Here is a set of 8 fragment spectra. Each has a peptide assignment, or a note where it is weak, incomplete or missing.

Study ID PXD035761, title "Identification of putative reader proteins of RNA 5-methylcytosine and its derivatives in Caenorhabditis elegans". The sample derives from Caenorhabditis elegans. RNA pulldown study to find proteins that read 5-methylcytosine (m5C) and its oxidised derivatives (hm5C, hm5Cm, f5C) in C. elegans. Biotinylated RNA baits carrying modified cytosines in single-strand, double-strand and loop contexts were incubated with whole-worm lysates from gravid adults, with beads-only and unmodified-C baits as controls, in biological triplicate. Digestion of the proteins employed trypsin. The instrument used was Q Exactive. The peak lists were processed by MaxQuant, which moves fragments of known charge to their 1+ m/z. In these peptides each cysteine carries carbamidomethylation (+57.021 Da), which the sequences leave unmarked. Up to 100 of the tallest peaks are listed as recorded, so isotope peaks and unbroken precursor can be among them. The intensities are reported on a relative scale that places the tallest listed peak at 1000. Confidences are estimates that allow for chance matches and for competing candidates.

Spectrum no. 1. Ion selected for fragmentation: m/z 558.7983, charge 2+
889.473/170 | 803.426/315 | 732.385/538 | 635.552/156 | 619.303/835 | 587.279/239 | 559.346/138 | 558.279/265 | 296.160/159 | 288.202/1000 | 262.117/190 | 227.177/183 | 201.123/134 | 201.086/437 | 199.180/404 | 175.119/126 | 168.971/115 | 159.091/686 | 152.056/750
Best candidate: EAIALSEDIR
How sure: confident, 99%
Order not fixed by the main ion series: E1-A2, S6-D8
Fragment matches: 175.119 -> y1 | 201.086 -> b2 | 201.123 -> LS internal | 288.202 -> y2 | 296.160 -> b3-H2O | 619.303 -> y5 | 732.385 -> y6 | 803.426 -> y7

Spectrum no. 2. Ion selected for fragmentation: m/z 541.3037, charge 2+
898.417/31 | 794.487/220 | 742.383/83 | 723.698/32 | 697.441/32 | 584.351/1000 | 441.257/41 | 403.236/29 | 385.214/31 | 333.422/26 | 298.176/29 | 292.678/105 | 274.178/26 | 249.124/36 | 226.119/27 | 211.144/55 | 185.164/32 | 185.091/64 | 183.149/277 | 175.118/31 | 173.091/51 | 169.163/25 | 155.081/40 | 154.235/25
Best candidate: EASPIPIAQR
How sure: confident, 99%
Order not fixed by the main ion series: E1-A2, P6-Q9
Fragment matches: 173.091 -> a2 | 175.118 -> y1 | 183.149 -> PI-CO internal | 185.091 -> SP internal | 211.144 -> PI internal | 292.678 -> y5^2+ | 298.176 -> SPI internal | 441.257 -> y8^2+ | 584.351 -> y5 | 697.441 -> y6 | 794.487 -> y7

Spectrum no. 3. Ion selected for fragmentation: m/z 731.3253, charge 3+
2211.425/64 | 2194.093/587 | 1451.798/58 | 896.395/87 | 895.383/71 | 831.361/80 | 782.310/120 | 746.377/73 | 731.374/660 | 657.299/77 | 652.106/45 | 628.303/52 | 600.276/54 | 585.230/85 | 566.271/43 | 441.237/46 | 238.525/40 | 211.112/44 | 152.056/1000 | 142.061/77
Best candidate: NVDHDSNIYTTTVFYCDK
How sure: possible, 60%
Fragment matches: 585.230 -> y4 | 782.310 -> b7 | 831.361 -> y6 | 895.383 -> b8

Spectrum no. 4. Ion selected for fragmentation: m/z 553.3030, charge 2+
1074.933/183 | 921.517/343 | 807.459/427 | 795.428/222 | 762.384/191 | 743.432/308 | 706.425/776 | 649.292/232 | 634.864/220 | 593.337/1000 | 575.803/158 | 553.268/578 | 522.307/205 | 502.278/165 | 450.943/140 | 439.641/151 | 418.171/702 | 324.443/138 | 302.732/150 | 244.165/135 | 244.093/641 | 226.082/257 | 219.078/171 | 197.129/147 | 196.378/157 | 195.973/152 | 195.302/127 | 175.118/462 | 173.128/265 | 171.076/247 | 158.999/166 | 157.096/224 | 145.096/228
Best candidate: SPNTIAIFSR
How sure: confident, 99%
Order not fixed by the main ion series: S1-P2, I7-S9
Fragment matches: 157.096 -> a2 | 175.118 -> y1 | 522.307 -> y4 | 593.337 -> y5 | 706.425 -> y6 | 807.459 -> y7 | 921.517 -> y8

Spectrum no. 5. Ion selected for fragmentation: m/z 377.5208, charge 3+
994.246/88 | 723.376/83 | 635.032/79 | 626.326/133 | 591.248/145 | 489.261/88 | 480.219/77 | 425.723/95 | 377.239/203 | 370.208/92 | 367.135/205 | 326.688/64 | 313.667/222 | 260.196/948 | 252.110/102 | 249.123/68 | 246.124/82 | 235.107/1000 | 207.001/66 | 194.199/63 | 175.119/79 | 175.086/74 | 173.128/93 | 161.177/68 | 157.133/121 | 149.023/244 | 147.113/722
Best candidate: DFELHNDIK
How sure: confident, 99%
Order not fixed by the main ion series: D1-E3, N6-D7
Fragment matches: 147.113 -> y1 | 235.107 -> a2 | 252.110 -> HN internal | 260.196 -> y2 | 313.667 -> y5^2+ | 367.135 -> HND internal | 370.208 -> y6^2+ | 425.723 -> y7-H2O^2+ | 480.219 -> LHND internal | 489.261 -> y4 | 626.326 -> y5

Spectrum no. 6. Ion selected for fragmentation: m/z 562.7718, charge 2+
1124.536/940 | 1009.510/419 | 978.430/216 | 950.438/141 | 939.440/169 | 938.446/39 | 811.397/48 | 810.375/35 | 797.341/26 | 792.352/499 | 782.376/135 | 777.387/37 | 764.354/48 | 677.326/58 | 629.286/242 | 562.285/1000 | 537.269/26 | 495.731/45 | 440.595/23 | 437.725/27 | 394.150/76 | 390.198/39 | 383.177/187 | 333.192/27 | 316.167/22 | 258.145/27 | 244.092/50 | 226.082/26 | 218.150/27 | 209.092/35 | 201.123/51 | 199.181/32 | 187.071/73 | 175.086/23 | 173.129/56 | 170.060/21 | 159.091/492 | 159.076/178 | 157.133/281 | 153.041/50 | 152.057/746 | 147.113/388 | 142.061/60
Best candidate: DIRDEYWK
How sure: probable, 90%
Order not fixed by the main ion series: I2-E5
Fragment matches: 147.113 -> y1 | 159.091 -> imm W | 201.123 -> a2 | 316.167 -> y2-NH3 | 333.192 -> y2 | 629.286 -> b5 | 764.354 -> a6 | 792.352 -> b6 | 950.438 -> a7 | 978.430 -> b7 | 1009.510 -> y7 | 1124.536 -> p

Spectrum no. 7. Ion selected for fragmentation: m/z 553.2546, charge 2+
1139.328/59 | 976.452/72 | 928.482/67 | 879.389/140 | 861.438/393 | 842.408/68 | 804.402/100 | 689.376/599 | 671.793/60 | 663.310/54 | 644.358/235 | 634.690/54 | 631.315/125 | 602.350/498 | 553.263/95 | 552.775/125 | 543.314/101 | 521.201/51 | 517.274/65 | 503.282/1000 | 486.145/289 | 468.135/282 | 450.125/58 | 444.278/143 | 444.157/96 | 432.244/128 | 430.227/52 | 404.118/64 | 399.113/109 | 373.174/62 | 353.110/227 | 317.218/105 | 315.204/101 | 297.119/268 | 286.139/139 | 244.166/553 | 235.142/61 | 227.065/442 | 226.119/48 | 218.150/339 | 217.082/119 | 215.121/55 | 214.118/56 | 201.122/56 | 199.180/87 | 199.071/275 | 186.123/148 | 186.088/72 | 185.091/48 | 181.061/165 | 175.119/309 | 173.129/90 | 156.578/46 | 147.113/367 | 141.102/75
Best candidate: EDGDSVADVAK
How sure: confident, 99%
Order not fixed by the main ion series: none
Fragment matches: 147.113 -> y1 | 201.122 -> y2-NH3 | 217.082 -> a2 | 218.150 -> y2 | 227.065 -> b2-H2O | 286.139 -> VAD internal | 317.218 -> y3 | 373.174 -> DSVA internal | 399.113 -> b4-H2O | 432.244 -> y4 | 486.145 -> b5-H2O | 503.282 -> y5 | 602.350 -> y6 | 689.376 -> y7 | 804.402 -> y8 | 861.438 -> y9 | 976.452 -> y10

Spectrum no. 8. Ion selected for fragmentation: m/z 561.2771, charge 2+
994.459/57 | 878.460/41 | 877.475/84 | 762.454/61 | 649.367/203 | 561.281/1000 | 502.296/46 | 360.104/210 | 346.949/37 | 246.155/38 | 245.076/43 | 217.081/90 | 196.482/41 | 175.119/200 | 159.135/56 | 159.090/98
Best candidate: DEDLFIVDR
How sure: confident, 99%
Order not fixed by the main ion series: D1-E2, I6-D8
Fragment matches: 175.119 -> y1 | 217.081 -> a2 | 245.076 -> b2 | 360.104 -> b3 | 502.296 -> y4 | 561.281 -> p^2+ | 649.367 -> y5 | 762.454 -> y6 | 877.475 -> y7